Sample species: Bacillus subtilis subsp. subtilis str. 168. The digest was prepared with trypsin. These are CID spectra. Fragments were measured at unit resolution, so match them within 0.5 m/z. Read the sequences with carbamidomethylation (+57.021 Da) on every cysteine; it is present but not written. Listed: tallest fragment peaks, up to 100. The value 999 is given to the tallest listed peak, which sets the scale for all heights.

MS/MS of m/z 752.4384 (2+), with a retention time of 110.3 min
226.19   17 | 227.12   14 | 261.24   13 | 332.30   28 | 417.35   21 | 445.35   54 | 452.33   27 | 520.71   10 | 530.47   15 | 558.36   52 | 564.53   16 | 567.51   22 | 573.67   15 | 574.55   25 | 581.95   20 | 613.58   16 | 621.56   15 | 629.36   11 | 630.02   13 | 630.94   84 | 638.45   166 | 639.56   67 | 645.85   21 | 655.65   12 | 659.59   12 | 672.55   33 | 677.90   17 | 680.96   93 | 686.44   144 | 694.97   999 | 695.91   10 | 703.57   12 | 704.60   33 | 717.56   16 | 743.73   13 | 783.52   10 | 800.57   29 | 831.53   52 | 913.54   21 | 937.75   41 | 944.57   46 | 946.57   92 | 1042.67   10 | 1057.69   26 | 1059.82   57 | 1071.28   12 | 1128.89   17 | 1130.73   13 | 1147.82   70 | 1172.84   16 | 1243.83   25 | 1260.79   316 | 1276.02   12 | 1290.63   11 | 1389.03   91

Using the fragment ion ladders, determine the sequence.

Precursor m/z 752.4384 at 2+ works out to 1502.862 Da neutral mass.

y-ion series, C-terminus onward, starting at 19.018 (water plus a proton):
y 567.51: +548.49 = a gap of unknown composition
y 704.60: +137.09 = H
y 946.57: +241.97 = a gap that fits E + L/I, or K/Q + N (order open)
y 1059.82: +113.25 = L/I
From the final y ion to the full peptide (MH+): 444.05 = a gap of unknown composition

b series, N-terminal end first, starting from the mass of a proton (1.007):
b 332.30: +331.29 = a gap of unknown composition
b 445.35: +113.05 = L/I
b 558.36: +113.01 = L/I
b 672.55: +114.19 = N
b 800.57: +128.02 = K/Q
b 937.75: +137.18 = H
b 1147.82: +210.07 = a gap that fits L/I + P (order open)
b 1260.79: +112.97 = L/I
b 1389.03: +128.24 = K/Q
Taking water and the last b ion from MH+ leaves 96.83 = P

Result: (331.29 Da)LLN(K/Q)H(210.07 Da)L(K/Q)P, incomplete where a mass is shown. Each L may be isoleucine.

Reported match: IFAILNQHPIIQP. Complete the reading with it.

- IFA: calculated 331.190, observed 331.29
- PI: calculated 210.137, observed 210.07
The peptide's calculated mass is 1502.861 Da.

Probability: 0.99
Marked peaks:
y5: 567.51
y6: 704.60
y8: 946.57
y9: 1059.82
b3: 332.30
b4: 445.35
b5: 558.36
b6: 672.55
b7: 800.57
b8: 937.75
b10: 1147.82
b10++: 574.55
b11: 1260.79
b11++: 630.94
b12: 1389.03
b12++: 694.97
y4-H2O: 452.33
a4: 417.35